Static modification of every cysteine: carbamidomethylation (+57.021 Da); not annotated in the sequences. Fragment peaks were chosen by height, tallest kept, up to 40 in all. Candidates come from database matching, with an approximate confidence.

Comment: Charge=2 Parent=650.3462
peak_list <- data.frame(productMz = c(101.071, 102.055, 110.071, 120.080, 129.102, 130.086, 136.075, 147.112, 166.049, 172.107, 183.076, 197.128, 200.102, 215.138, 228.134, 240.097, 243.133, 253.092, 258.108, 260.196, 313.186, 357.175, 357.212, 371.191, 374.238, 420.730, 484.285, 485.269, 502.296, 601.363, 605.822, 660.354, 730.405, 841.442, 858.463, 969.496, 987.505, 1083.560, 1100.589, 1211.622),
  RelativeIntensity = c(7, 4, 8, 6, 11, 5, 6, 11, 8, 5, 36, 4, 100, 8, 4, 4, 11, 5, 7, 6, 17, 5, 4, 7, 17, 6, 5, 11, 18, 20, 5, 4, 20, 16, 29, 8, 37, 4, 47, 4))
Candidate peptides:
1) AQLEQEVQNLK (99%)
Theoretical neutral mass: 1298.6830 Da; Mass error: -4.0 ppm; Matched intensity: 92%; Bond coverage: 9 of 10; Protein match: Major antigen-like (LOC116302485, A0A6P8ILG1); Neutral mass: 1298.678 Da; Cleavage: one end was not made by the enzyme; Order not shown by the fragments: A1-Q2
What each peak is:
101.07  immonium Q
102.06  immonium E
129.10  y1-H2O
130.09  y1-NH3
147.11  y1
172.11  a2
183.08  b2-NH3
200.10  b2
215.14  internal LE-CO
228.13  internal VQ
240.10  internal EQ-H2O
243.13  internal LE
258.11  internal EQ
260.20  y2
313.19  b3
357.18  internal QEV
357.21  y3-NH3
371.19  internal QLE
374.24  y3
420.73  y7-H2O 2+
484.29  y4-H2O
485.27  y4-NH3
502.30  y4
601.36  y5
605.82  y10-H2O 2+
730.41  y6
841.44  y7-NH3
858.46  y7
969.50  y8-H2O
987.51  y8
1083.56  y9-NH3
1100.59  y9
1211.62  y10-NH3

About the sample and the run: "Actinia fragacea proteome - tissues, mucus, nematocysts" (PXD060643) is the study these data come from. The sample was sourced from Actinia fragacea. Sample conditions: extract: SDT buffer protein extract, trypsin digest. The digesting enzyme was trypsin. How were the spectra acquired? On Q Exactive HF, using HCD.